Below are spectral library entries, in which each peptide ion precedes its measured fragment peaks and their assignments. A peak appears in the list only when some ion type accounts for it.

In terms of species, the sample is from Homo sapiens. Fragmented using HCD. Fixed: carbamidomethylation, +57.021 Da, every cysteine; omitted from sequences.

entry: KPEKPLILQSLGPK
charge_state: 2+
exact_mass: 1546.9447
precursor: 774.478
mz: [101.071, 102.055, 129.102, 130.086, 147.112, 226.154, 244.165, 301.186, 337.186, 355.196, 414.271, 465.281, 483.290, 501.294, 597.385, 629.361, 710.424, 742.440, 1065.664, 1193.748, 1322.782, 1419.841]
i: [137, 107, 662, 112, 213, 260, 210, 246, 371, 405, 59, 131, 169, 188, 124, 58, 206, 140, 1000, 124, 114, 127]
ion: ["imm Q", "imm E", "y1-H2O", "y1-NH3", "y1", "b2", "y2", "y3", "b3-H2O", "b3", "y4", "b4-H2O", "b4", "y5", "y11++", "y6", "y13++", "y7", "y10", "y11", "y12", "y13"]
ID confidence: firm

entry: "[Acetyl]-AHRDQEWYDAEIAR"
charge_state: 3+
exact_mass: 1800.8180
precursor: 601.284
mz: [110.072, 136.077, 158.093, 159.079, 159.092, 175.120, 187.072, 201.089, 229.131, 246.158, 251.116, 279.099, 314.172, 316.117, 325.656, 342.215, 359.242, 390.180, 407.218, 409.198, 429.202, 470.276, 483.222, 488.286, 522.245, 529.237, 537.258, 559.323, 622.306, 650.305, 656.338, 657.328, 674.350, 751.352, 761.337, 762.323, 779.347, 837.415, 937.433, 965.431, 1023.492]
i: [230, 358, 84, 62, 791, 440, 78, 28, 90, 92, 38, 77, 31, 117, 38, 76, 379, 82, 73, 40, 27, 43, 41, 260, 390, 35, 29, 997, 37, 222, 27, 28, 1000, 259, 36, 37, 944, 551, 82, 216, 110]
ion: ["imm H", "imm Y", "y1-NH3", "int. DA-CO", "imm W", "y1", "int. DA", "int. AE", "y2-NH3", "y2", "b2", "int. YD", "int. AEI", "int. DAE", "b5++", "y3-NH3", "y3", "b6++", "b3", "int. HRD", "int. DAEI", "y4-H2O", "b7++", "y4", "b4", "int. RDQE", "int. HRDQ", "y5", "a5", "b5", "y6-H2O", "y6-NH3", "y6", "a6", "b6-H2O", "b6-NH3", "b6", "y7", "a7", "b7", "y8"]
ID confidence: firm

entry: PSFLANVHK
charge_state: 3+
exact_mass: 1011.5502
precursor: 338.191
mz: [110.072, 120.081, 129.103, 130.087, 147.113, 157.097, 167.082, 185.092, 186.086, 207.113, 233.165, 235.107, 237.135, 261.159, 266.161, 284.172, 299.171, 314.150, 330.183, 332.160, 348.195, 351.176, 383.241, 417.251, 422.215, 445.248, 446.244, 480.256, 497.284, 551.296, 568.321, 613.300, 681.406]
i: [696, 940, 296, 164, 167, 224, 473, 336, 46, 1000, 239, 217, 380, 60, 568, 481, 75, 770, 61, 780, 61, 120, 194, 296, 131, 213, 68, 196, 205, 126, 396, 30, 255]
ion: ["imm H", "imm F", "y1-H2O", "y1-NH3", "y1", "a2", "b2-H2O", "b2", "int. AN", "int. SF-CO", "int. FL-CO", "int. SF", "int. VH", "int. FL", "y2-H2O", "y2", "int. LAN", "b3-H2O", "int. SFL-H2O", "b3", "int. SFL", "int. NVH", "y3", "a4", "int. ANVH", "b4", "int. FLAN", "y4-NH3", "y4", "y5-NH3", "y5", "b6-NH3", "y6"]
ID confidence: firm

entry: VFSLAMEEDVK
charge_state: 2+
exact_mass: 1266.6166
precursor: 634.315
mz: [120.081, 129.102, 130.086, 147.113, 173.129, 175.089, 201.123, 203.085, 207.113, 219.149, 228.171, 235.107, 246.181, 247.144, 254.150, 261.091, 272.160, 316.166, 330.180, 332.128, 334.176, 348.191, 356.109, 361.208, 374.119, 390.132, 403.202, 419.228, 429.249, 472.239, 490.249, 505.160, 575.777, 601.283, 619.292, 750.333, 821.369, 934.454, 1003.480, 1021.486, 1168.552]
i: [893, 68, 56, 104, 173, 26, 90, 37, 36, 976, 15, 89, 243, 449, 36, 78, 117, 275, 67, 27, 214, 29, 54, 130, 63, 42, 34, 39, 44, 42, 151, 120, 27, 41, 178, 405, 728, 250, 29, 1000, 139]
ion: ["imm F", "y1-H2O", "y1-NH3", "y1", "int. SL-CO", "int. AM-CO", "int. SL", "int. AM", "int. FS-CO", "a2", "y2-H2O", "int. FS", "y2", "b2", "int. SLA-H2O", "int. ME", "int. SLA", "b3-H2O", "int. FSL-H2O", "int. AME", "b3", "int. FSL", "int. EED-H2O", "y3", "int. EED", "int. MEE", "int. SLAM", "int. FSLA", "b4-H2O", "y4-H2O", "y4", "int. MEED", "y10-H2O++", "y5-H2O", "y5", "y6", "y7", "y8", "y9-H2O", "y9", "y10"]
ID confidence: firm

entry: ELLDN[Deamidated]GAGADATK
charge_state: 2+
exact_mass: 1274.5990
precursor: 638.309
mz: [88.040, 101.072, 102.056, 129.066, 129.103, 130.087, 147.114, 187.072, 201.124, 215.140, 225.125, 229.118, 243.135, 244.093, 248.162, 301.188, 319.200, 338.209, 434.226, 505.265, 562.287, 633.322, 690.344, 805.371, 902.385, 920.400, 1028.461, 1033.491]
i: [27, 170, 156, 92, 275, 125, 193, 35, 117, 1000, 92, 150, 492, 67, 90, 40, 131, 69, 119, 67, 236, 149, 336, 540, 69, 434, 105, 160]
ion: ["imm D", "int. GA-CO", "a1", "int. GA", "y1-H2O", "y1-NH3", "y1", "int. AD", "int. LD-CO", "a2", "b2-H2O", "int. LD", "b2", "int. N[Deamidated]GA", "y2", "y3-H2O", "y3", "b3-H2O", "y4", "y5", "y6", "y7", "y8", "y9", "y10-H2O", "y10", "b11", "y11"]
ID confidence: firm